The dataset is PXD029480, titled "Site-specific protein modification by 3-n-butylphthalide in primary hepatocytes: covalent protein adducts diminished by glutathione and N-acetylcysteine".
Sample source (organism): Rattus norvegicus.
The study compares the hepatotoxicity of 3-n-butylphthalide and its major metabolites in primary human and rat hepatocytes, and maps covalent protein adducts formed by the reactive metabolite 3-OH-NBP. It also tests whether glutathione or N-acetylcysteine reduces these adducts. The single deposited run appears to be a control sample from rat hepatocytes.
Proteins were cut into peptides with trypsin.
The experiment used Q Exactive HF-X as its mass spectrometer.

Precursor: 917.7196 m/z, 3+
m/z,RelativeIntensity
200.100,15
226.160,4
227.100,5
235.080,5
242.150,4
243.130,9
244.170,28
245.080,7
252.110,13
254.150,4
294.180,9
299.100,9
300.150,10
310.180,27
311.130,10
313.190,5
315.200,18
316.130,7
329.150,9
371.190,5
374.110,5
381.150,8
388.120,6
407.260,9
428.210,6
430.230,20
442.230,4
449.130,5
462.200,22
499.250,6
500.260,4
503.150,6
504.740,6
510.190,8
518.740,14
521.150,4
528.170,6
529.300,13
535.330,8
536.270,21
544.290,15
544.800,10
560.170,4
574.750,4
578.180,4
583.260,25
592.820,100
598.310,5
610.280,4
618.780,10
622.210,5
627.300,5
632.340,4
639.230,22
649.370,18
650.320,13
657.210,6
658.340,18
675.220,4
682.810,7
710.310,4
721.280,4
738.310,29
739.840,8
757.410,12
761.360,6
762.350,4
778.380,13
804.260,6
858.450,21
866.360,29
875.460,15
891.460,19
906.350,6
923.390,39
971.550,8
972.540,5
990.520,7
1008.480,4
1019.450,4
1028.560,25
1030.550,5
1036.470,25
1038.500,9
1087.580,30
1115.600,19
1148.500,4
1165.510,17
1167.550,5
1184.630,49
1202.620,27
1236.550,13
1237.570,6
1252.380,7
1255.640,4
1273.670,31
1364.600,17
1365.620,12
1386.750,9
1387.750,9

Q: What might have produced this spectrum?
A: EDWDEEM(+15.99)DGEWEPPVIQNPEYK (fairly high)

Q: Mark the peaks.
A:
245.08  b2+
294.18  internal-PPV
310.18  y2+
528.17  b4-H2O+
536.27  y4+
544.29  y9++
592.82  y10++
649.37  internal-PPVIQN
650.32  y5+
657.21  b5-H2O+
675.22  b5+
761.36  y6-NH3+
778.38  y6+
804.26  b6+
891.46  y7+
990.52  y8+
1087.58  y9+
1184.63  y10+
1252.38  b10+

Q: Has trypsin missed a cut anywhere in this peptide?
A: None present.

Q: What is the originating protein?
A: Calreticulin (Calr, P18418), residues 251 to 272.

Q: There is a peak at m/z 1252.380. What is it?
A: That peak, m/z 1252.380, is b10+: the first 10 residues (EDWDEEMDGE), charge 1+.